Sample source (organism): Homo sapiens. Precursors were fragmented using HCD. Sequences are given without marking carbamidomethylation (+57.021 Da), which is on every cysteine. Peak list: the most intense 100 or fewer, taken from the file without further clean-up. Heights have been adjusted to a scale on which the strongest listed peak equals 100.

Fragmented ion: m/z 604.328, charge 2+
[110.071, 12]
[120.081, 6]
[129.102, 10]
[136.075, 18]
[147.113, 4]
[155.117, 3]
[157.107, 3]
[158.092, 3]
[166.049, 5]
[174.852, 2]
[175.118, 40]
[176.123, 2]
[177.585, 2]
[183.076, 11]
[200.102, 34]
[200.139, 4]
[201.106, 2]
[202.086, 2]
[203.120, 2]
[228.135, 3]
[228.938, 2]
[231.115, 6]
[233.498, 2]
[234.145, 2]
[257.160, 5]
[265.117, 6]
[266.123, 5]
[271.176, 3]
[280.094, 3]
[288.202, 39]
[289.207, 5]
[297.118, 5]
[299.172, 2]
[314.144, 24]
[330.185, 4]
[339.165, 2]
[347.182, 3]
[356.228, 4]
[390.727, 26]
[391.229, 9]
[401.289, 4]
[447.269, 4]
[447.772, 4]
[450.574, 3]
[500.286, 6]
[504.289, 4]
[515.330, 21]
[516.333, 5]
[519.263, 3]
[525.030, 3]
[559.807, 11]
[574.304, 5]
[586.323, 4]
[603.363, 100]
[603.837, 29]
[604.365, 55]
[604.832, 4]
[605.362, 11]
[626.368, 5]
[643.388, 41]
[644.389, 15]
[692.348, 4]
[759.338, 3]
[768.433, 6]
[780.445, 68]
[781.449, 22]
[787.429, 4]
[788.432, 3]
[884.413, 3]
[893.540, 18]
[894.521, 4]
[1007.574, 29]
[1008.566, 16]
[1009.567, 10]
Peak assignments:
y1 +R	175.118
y2 +I	288.202
y3 +L	401.289
y4 +N	515.330
y5 +Q	643.388
y6 +H	780.445
y6++	390.727
y7 +L	893.540
y7++	447.269
y8 +N	1007.574
y8++	504.289
b2 +AQ	200.102
b3 +N	314.144
b6 +LHQ	692.348
y1-H2O	157.107
y1-NH3	158.092
y2-NH3	271.176
y5-NH3	626.368
y9-NH3++	559.807
b2-NH3	183.076
b3-NH3	297.118
p++	603.837
internal NL-CO	200.139
internal NL	228.135
internal HQ	266.123
imm H	110.071
y1 13C	176.123
b2 13C	201.106
y2 13C	289.207
y6++ 13C	391.229
y7++ 13C	447.772
y4 13C	516.333
y5 13C	644.389
y6 13C	781.449
Possible identities:
1) AQNLHQNLIR at M+1	strong, 90%
Chemical formula: C51H87N19O15
Calculated monoisotopic mass: 1205.6629 Da
Explained intensity: 60%
Cleavages seen: 8 of 9
Observed mass: 1206.641 Da (M+1 peak)
Residues the ladder does not order: A1-Q2